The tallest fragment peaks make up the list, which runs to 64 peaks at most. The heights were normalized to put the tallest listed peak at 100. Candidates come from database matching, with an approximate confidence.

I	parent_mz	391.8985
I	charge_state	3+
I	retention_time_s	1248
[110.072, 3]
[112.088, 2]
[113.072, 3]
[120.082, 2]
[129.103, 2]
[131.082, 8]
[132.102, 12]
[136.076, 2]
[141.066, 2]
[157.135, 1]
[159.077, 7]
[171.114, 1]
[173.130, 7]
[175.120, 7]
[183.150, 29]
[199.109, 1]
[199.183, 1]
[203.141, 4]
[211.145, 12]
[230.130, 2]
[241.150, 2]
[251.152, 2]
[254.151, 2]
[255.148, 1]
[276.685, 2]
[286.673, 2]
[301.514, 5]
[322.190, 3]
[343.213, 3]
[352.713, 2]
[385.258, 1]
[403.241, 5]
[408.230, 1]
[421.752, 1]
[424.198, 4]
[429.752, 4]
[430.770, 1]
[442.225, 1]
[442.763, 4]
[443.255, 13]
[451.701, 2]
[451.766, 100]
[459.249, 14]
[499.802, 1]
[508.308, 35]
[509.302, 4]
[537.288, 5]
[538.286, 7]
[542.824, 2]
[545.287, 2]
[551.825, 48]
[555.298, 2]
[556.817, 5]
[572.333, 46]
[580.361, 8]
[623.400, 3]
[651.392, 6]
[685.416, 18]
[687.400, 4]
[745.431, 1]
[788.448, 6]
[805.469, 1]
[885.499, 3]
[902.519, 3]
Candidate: ASLPTYRLPR (confident)
Formula: C53H88N16O14; Calculated mass: 1172.6666 Da; Share of listed intensity explained: 62%; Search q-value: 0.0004; Order not fixed by the main ion series: Y6-R7
Fragment ions:
112.088,R-NH3 immonium
131.082,a2
136.076,Y immonium
141.066,b2-H2O
159.077,b2
171.114,internal-PT-CO
175.120,y1
183.150,internal-LP-CO
199.109,internal-PT
211.145,internal-LP
254.151,b3-H2O
255.148,y2-NH3
301.514,y7+++
352.713,y5++
385.258,y3
403.241,y6++
442.763,y7-H2O++
443.255,y7-NH3++
451.766,b8++
499.802,y8-NH3++
508.308,y8++
542.824,y9-H2O++
551.825,y9++
687.400,y5-NH3
788.448,y6-NH3
805.469,y6
885.499,b8-NH3
902.519,b8

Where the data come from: This sample is of Desulfofundulus sp. TPOSR origin. Recorded for this sample: strain: TPOSR (DSM 110707); genome: GCF_011393055.1; material: cells; treatment: methanol (20 mM) as electron donor; time: mid-exponential phase. Proteins were subjected to digestion with trypsin. Fragmentation was carried out by HCD, with Orbitrap Exploris 480 as the instrument.